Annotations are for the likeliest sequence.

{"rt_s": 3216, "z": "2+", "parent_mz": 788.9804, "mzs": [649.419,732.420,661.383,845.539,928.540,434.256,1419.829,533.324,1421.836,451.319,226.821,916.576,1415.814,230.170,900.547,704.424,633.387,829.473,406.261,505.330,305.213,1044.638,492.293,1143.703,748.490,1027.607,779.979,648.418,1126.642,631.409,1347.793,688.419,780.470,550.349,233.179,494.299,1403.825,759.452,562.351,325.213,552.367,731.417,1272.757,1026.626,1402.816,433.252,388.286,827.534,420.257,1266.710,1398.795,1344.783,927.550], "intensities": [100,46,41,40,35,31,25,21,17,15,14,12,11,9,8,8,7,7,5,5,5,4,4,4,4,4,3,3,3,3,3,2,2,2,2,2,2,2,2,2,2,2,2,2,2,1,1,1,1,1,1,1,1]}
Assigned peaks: 451.319 is y1, 552.367 is y2, 649.419 is y3, 748.490 is y4, 845.539 is y5, 916.576 is y6, 1044.638 is y7, 1143.703 is y8, 434.256 is b1, 533.324 is b2, 661.383 is b3, 732.420 is b4, 829.473 is b5, 928.540 is b6, 1126.642 is b8, 631.409 is y3-H2O, 827.534 is y5-H2O, 1026.626 is y7-H2O, 1027.607 is y7-NH3, 406.261 is a1, 505.330 is a2, 633.387 is a3, 704.424 is a4, 900.547 is a6, 779.979 is precursor-H2O++, 780.470 is precursor-NH3++, 305.213 is whole tag
Putative IDs: {"[+304.2071]-EVQAPVPTK[+304.2071]": "secure"}
Chemical formula: C59[13C]14H123N13[15N]4O20; Calculated monoisotopic mass: 1575.9481 Da; Precursor error: -1.2 ppm; Share of listed intensity explained: 78%; Bonds covered: 8 of 8; Protein: Uncharacterized protein (Bd2195, Q6ML27); Position in protein: 93-101

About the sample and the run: Species of origin: Bdellovibrio bacteriovorus HD100. Conditions of this sample: strain: HD100 and K-12 MG1655; material: cell pellet; genotype: wild type; medium: Ca/HEPES buffer. The peptides come from proteins digested with trypsin. Instrument | Orbitrap Fusion Lumos.